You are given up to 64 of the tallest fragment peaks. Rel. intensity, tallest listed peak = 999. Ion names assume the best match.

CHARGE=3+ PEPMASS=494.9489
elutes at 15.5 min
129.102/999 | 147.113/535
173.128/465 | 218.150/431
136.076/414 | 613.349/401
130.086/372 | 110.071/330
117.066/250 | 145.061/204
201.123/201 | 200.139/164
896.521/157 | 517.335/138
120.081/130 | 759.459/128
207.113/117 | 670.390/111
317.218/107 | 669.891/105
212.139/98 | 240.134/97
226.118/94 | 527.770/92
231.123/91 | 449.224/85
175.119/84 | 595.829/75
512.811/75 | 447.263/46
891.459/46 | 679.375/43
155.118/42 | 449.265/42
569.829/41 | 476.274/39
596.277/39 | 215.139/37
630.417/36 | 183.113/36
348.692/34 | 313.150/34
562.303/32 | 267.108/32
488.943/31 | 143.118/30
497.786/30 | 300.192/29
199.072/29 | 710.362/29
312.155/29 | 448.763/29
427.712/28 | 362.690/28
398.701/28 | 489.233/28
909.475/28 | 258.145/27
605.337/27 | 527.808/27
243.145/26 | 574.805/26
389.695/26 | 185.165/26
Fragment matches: 110.07 [imm. H] | 117.07 [a2] | 129.10 [y1-H2O] | 130.09 [y1-NH3] | 145.06 [b2] | 147.11 [y1] | 200.14 [y2-H2O] | 201.12 [y2-NH3] | 218.15 [y2] | 240.13 [b3-H2O] | 243.15 [int NK] | 258.15 [b3] | 267.11 [int HE] | 300.19 [y3-NH3] | 317.22 [y3] | 362.69 [b7^2] | 448.76 [y8^2] | 488.94 [p-H2O^3] | 512.81 [y9^2] | 517.34 [y5] | 569.83 [y10^2] | 574.81 [b11-H2O^2] | 613.35 [y11^2] | 630.42 [y6] | 669.89 [y12^2] | 670.39 [y12^2 M+1] | 759.46 [y7] | 896.52 [y8]
Interpretation: GSLSNKHELSLVAK
Probability correct: 99%
Also possible: none found
PTMs: none; Elemental formula: C64H111N19O21; Mass error: +3.2 ppm; Share of listed intensity explained: 66%; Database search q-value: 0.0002; Residues the ladder does not order: G1-S2, S10-L11

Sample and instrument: The sample was sourced from Roseburia intestinalis L1-82. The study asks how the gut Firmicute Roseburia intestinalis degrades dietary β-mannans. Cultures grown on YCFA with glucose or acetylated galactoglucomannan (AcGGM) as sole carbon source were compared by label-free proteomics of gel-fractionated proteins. Experimental condition: strain: L1-82; genome: PRJNA30005; medium: YCFA with 0.5% acetylated galactoglucomannan; time: mid-exponential phase. Cleaved with trypsin. Spectra from Q Exactive, fragmentation method HCD.